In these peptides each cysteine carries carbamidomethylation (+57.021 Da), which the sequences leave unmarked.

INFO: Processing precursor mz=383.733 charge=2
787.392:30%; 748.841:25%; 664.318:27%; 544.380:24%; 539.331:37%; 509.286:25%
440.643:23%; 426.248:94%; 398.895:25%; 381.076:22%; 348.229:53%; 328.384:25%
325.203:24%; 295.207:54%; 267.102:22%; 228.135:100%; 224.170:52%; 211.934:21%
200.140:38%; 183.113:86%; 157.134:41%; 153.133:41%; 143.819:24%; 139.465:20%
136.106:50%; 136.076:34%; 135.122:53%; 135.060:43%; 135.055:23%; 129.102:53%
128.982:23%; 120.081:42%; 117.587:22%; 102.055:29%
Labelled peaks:
135.12 y1-H2O
136.11 y1-NH3
153.13 y1
200.14 a2
224.17 y2
228.14 b2
295.21 y3
426.25 y4
539.33 y5
Proposed sequence: LNIMAAK(+6) 0.99
Calculated monoisotopic mass: 765.4514 Da
Cleavages seen: 5 of 6
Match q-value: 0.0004
From protein: Catenin alpha-1 (Ctnna1, P26231)
Residues: 187-193
Organism: Mus musculus

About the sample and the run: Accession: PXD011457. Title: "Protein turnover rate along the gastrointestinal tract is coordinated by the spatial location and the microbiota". This one is from Mus musculus. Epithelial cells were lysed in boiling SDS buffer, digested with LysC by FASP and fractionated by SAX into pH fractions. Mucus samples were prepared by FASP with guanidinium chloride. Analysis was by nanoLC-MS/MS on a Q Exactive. For these spectra the fragmentation method was HCD.